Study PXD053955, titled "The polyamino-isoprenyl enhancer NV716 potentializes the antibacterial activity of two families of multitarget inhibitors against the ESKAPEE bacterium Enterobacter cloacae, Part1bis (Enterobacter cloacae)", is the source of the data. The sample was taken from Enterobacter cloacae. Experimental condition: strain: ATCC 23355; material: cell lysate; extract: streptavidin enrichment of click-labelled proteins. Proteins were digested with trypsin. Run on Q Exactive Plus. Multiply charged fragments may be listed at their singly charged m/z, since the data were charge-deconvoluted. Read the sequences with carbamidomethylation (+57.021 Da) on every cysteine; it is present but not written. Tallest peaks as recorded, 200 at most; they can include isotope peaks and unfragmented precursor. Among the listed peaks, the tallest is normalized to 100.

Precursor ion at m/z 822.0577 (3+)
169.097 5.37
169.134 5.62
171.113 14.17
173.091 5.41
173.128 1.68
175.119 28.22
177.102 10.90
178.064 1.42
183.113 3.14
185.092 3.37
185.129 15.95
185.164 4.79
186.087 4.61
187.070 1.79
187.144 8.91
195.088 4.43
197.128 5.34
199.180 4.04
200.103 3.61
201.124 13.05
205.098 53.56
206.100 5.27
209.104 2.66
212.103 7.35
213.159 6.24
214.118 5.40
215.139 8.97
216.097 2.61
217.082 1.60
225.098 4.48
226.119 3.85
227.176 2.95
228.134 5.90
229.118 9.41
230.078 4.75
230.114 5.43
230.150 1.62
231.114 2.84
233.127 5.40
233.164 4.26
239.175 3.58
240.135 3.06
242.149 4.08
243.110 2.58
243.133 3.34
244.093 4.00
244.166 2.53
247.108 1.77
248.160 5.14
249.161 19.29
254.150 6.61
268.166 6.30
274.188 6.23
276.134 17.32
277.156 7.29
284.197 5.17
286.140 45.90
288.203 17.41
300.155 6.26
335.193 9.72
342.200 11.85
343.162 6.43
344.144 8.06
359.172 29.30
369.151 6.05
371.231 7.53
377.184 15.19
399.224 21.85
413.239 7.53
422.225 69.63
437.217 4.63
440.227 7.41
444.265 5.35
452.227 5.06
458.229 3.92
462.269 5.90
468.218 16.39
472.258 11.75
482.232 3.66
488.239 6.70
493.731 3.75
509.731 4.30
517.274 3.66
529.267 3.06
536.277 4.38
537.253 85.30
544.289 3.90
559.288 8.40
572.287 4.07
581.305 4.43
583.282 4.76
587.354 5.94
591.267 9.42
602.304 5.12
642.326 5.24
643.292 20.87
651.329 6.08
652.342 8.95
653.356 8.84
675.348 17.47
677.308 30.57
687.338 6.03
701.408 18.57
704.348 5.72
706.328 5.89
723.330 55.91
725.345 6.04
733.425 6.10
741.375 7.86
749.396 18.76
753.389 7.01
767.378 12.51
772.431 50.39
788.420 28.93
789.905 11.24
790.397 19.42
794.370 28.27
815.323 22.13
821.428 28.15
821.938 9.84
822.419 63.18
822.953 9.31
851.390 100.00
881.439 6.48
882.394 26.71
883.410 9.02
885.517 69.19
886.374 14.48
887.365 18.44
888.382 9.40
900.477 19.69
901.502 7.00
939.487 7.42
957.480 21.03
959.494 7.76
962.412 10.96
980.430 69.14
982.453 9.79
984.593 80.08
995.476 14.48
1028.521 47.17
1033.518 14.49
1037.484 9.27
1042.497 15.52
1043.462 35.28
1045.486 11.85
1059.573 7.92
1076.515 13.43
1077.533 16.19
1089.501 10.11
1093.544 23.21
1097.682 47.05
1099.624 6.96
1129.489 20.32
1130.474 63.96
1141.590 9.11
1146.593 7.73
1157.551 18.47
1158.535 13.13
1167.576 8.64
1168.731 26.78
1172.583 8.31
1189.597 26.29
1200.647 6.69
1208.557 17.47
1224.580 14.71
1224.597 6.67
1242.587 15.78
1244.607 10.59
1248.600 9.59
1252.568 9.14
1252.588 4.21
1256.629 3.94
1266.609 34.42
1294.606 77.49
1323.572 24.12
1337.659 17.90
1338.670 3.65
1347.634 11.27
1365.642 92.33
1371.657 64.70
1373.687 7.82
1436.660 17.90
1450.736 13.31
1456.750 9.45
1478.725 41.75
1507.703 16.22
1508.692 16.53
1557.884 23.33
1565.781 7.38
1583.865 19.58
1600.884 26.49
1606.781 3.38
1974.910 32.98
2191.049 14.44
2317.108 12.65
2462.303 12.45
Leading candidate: FGATISGSHVAIDDIEGAWN[Deamidated]SSTK
Reliability: very high
Modifications: deamidation on N20
Chemical formula: C107H162N28O39
Calculated monoisotopic mass: 2463.1554 Da
Explained intensity: 30%
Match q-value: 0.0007
Source protein: Glutamine synthetase (glnA, A0A0M3F0H2)
Position in protein: 141-164
Protein's organism: Enterobacter cloacae
Measured neutral mass: 2463.151 Da
Residues the ladder does not order: S6-H9, T23-K24
What each peak is: 177.102 a2; 205.098 b2; 206.100 b2 13C; 212.103 int. GAT-H2O; 230.114 int. GAT; 230.150 y2-H2O; 248.160 y2; 276.134 b3; 284.197 int. VAI; 300.155 int. AID; 335.193 y3; 344.144 int. IDD; 359.172 b4-H2O; 369.151 int. SGSH; 377.184 b4; 399.224 int. VAID; 422.225 y4; 472.258 b5-H2O; 537.253 y5; 559.288 b6-H2O; 723.330 y6; 794.370 y7; 851.390 y8; 957.480 b10; 962.412 y9-H2O; 980.430 y9; 1028.521 b11; 1141.590 b12; 1208.557 y11; 1256.629 b13; 1323.572 y12; 1371.657 b14; 1436.660 y13; 1507.703 y14; 1606.781 y15; 1974.910 y19; 2317.108 y23